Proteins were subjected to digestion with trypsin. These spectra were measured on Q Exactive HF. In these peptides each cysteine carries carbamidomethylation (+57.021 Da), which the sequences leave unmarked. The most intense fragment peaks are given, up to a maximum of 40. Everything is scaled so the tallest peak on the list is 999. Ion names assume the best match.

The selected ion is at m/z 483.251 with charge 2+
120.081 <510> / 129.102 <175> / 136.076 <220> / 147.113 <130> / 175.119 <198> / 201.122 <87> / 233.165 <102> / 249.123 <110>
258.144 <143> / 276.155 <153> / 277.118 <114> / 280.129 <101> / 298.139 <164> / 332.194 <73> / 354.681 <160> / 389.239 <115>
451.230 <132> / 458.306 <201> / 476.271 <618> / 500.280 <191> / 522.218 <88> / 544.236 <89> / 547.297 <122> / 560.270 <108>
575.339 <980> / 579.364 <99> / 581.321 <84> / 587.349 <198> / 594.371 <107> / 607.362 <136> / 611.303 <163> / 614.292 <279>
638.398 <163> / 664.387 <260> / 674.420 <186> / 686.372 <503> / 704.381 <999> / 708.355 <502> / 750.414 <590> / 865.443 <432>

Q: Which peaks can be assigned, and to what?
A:
ion	m/z
y1 +K	147.113
y2 +E	276.155
y3 +I	389.239
y4 +S	476.271
y5 +V	575.339
y6 +E	704.381
y1-H2O	129.102
y2-H2O	258.144
y6-H2O	686.372
internal SI	201.122
internal FE-CO	249.123
internal FE	277.118
imm(F)	120.081

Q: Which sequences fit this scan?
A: {"GGFEVSIEK": 0.99}

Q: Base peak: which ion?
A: That's y6 at m/z 704.381, in other words the last 6 residues (EVSIEK), charge 1+.

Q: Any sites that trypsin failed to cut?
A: No site was missed.

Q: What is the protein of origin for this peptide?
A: Cytochrome f (petA, P23577), residues 221 to 229.

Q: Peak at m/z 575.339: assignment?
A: Assignment for m/z 575.339: y5, i.e. the last 5 residues (VSIEK), charge 1+.